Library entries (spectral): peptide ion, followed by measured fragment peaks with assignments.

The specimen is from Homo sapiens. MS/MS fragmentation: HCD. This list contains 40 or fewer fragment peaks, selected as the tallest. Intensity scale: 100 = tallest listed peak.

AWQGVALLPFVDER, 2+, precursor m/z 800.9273
159.092 / 11 immonium W
175.119 / 12 y_1
186.088 / 10 internal-QG
187.086 / 15
230.129 / 16 a_2
242.150 / 39
244.166 / 20
258.125 / 29 b_2
285.156 / 13 internal-QGV
285.192 / 8
304.161 / 39 y_2
313.187 / 33
315.145 / 10 internal-WQ
339.166 / 13
354.213 / 7
355.196 / 10
356.194 / 8 internal-QGVA
386.181 / 10 b_3
398.276 / 7
443.202 / 21 b_4
452.251 / 8
497.253 / 7
542.337 / 16
657.358 / 9
762.377 / 100 y_6
804.424 / 18
875.462 / 48 y_7
917.508 / 13
988.547 / 43 y_8
1046.551 / 15
1059.584 / 89 y_9
1157.586 / 9
1158.630 / 20
1174.608 / 12
1175.615 / 16
1215.672 / 56 y_11
1287.697 / 7
1288.709 / 10
1326.705 / 7 y_12-NH3
1343.731 / 13 y_12
Reliability: 99%

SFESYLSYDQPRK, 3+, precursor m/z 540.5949
102.055 / 11 immonium E
110.072 / 19
119.053 / 46
120.081 / 49 immonium F
129.102 / 29 y_1-H2O
130.087 / 16 y_1-NH3
136.076 / 60 immonium Y
147.113 / 31 y_1
159.092 / 7
162.092 / 10
173.129 / 10 internal-LS-CO
186.088 / 7
201.123 / 9 internal-LS
207.113 / 100 a_2
215.139 / 9
223.108 / 20 internal-SY-CO
231.113 / 6
235.107 / 13 b_2
248.160 / 10
249.123 / 7
251.101 / 9 internal-SY
260.197 / 10
267.079 / 10
362.134 / 8
400.265 / 8 y_3
447.227 / 10 y_7++
503.770 / 6 y_8++
504.270 / 7 y_8++ 13C
514.264 / 10
528.324 / 16 y_4
585.301 / 25 y_9++
593.276 / 7
628.811 / 7 y_10++
643.358 / 11 y_5
684.358 / 8
693.336 / 7 y_11++
730.337 / 7
806.411 / 18 y_6
893.447 / 39 y_7
1006.536 / 15 y_8
Reliability: 99%

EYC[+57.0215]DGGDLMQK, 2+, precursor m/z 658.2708
102.055 / 26 a_1
104.053 / 14 immonium M
110.072 / 25
120.081 / 14
121.065 / 23
129.102 / 63 y_1-H2O
130.086 / 33 y_1-NH3
133.043 / 90 immonium C(cam)
136.076 / 88 immonium Y
147.113 / 83 y_1
165.075 / 31
169.134 / 23
173.129 / 15
180.102 / 52
207.112 / 14
231.097 / 30
247.108 / 85
253.974 / 34
257.160 / 24 y_2-H2O
258.144 / 42 y_2-NH3
261.126 / 25
265.119 / 100 a_2
275.102 / 35 b_2-H2O
275.171 / 27 y_2
276.064 / 14 internal-C[+57.0215]D
355.160 / 13
374.032 / 52
406.211 / 50 y_3
435.132 / 36 b_3-H2O
512.218 / 26 y_9++
519.296 / 29 y_4
573.283 / 14
613.299 / 13
691.337 / 23 y_6
731.376 / 33
748.362 / 95 y_7
797.393 / 26
863.394 / 89 y_8
1023.425 / 44 y_9
1053.455 / 12
Reliability: 99%